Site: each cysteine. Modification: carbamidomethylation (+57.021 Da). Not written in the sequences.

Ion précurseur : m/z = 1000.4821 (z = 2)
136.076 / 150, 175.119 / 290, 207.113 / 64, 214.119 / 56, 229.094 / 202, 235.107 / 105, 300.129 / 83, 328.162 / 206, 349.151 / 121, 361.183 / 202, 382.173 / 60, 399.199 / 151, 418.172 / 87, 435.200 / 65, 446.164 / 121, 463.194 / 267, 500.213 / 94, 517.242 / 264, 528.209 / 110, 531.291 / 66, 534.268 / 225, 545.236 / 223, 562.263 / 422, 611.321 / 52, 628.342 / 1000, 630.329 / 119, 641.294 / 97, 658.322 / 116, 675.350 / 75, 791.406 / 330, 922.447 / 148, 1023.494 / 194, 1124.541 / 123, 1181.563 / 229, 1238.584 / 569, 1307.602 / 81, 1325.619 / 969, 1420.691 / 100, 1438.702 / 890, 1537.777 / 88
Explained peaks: 136.076 = Imm-Y; 175.119 = y1; 207.113 = a2; 214.119 = int NV; 229.094 = int NN; 235.107 = b2; 300.129 = int ANN; 328.162 = int NNV; 349.151 = b3; 361.183 = y3; 399.199 = int ANNV; 435.200 = a4; 446.164 = b4-NH3; 463.194 = b4; 531.291 = y5; 534.268 = a5; 545.236 = b5-NH3; 562.263 = b5; 611.321 = y6-NH3; 628.342 = y6; 658.322 = b6-NH3; 675.350 = b6; 791.406 = y7; 922.447 = y8; 1023.494 = y9; 1124.541 = y10; 1181.563 = y11; 1238.584 = y12; 1307.602 = y13-H2O; 1325.619 = y13; 1420.691 = y14-H2O; 1438.702 = y14; 1537.777 = y15
Candidate: YANNVLSGGTTMYPGIADR - confident, 99%
Elemental formula: C86H134N24O29S
Calculated monoisotopic mass: 1998.9469 Da
Share of listed intensity explained: 91%
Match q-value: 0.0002
Measured neutral mass: 1998.950 Da
Termini: one end was not made by the enzyme
Order taken from the database: Y1-A2, G15-I16, A17-D18

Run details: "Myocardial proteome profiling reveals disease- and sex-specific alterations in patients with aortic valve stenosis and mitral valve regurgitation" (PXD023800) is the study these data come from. Organism of origin: Homo sapiens. The sample: run type: pooled QC; method: Q Exactive HF-X, label-free data-dependent acquisition, unfractionated. Proteins were cut into peptides with trypsin. Spectra were acquired by HCD fragmentation.